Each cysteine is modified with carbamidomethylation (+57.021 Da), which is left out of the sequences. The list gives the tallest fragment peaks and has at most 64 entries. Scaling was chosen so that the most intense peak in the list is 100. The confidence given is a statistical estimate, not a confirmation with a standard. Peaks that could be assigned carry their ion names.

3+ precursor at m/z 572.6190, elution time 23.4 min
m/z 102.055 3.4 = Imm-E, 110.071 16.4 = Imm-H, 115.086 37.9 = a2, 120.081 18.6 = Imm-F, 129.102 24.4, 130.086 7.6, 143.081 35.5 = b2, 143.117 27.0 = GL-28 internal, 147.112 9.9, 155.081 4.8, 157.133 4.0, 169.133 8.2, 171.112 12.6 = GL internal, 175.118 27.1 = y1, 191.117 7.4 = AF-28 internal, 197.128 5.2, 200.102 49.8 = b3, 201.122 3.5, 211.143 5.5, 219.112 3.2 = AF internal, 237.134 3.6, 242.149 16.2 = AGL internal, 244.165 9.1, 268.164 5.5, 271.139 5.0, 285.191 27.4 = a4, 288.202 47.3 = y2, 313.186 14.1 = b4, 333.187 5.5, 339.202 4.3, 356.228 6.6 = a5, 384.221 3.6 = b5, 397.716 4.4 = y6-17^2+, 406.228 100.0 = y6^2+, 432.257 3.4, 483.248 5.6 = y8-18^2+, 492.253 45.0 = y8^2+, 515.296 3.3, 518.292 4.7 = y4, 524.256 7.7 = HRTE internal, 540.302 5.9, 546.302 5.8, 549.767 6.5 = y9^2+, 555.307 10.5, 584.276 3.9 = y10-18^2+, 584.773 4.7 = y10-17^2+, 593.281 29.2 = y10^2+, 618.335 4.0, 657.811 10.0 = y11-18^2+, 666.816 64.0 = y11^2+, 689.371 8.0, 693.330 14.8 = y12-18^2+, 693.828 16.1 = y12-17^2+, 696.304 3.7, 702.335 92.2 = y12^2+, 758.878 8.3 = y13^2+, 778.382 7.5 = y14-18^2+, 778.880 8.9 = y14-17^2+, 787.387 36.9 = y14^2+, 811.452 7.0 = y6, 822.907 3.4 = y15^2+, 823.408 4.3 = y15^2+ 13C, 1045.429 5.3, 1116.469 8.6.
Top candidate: AAGLAFSDGDHRTEIR (confidence 99%)
PTMs: none | Formula: C72H114N24O25 | Monoisotopic mass: 1714.8387 Da | Explained intensity: 84% | Backbone bonds with an ion: 12 of 15

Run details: Digestion protease: trypsin. MS/MS acquired on Q Exactive HF-X.